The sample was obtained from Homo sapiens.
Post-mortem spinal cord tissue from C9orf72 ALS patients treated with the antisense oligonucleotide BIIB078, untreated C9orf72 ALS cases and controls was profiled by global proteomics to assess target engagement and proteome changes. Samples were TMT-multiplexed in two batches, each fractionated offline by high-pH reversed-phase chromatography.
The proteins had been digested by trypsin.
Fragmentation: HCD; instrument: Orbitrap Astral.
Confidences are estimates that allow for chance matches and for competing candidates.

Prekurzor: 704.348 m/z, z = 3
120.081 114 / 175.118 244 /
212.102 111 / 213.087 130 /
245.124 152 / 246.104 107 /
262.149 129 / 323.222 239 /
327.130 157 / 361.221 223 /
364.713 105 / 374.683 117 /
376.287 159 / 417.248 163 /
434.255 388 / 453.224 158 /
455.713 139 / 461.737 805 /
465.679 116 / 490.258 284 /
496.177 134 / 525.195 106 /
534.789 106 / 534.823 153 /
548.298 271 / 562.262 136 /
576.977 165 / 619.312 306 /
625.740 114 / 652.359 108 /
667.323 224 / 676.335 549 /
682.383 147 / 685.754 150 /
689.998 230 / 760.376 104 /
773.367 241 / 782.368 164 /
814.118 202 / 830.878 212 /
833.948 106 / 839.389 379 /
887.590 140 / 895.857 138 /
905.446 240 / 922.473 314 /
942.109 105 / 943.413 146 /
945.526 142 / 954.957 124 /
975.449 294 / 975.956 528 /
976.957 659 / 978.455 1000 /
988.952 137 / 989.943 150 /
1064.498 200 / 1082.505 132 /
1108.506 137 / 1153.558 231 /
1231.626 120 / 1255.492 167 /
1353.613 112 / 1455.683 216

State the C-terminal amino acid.
Arginine, R.

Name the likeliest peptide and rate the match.
(tmtpro)-ENPDNLSDFREEVSR (99%)

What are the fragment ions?
461.737 (y7++); 676.335 (y11++); 434.255 (b1+); 839.389 (y14++); 922.473 (y7+); 490.258 (y4+); 548.298 (b2+); 175.118 (y1+); 773.367 (y13-H2O++); 905.446 (y7-NH3+); 667.323 (y11-H2O++); 361.221 (y3+); 830.878 (y14-NH3++); 782.368 (y13++); 453.224 (y7-NH3++); 327.130 (internal-NPD); 245.124 (y2-NH3+); 562.262 (internal-FREE); 262.149 (y2+); 120.081 (F immonium); 760.376 (b4+)

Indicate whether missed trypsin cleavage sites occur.
1 found, after R10.

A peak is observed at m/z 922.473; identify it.
m/z 922.473: y7+, the last 7 residues (FREEVSR), charge 1+.

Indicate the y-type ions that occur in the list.
y1, y2, y3, y4, y7, y11, y13 and y14.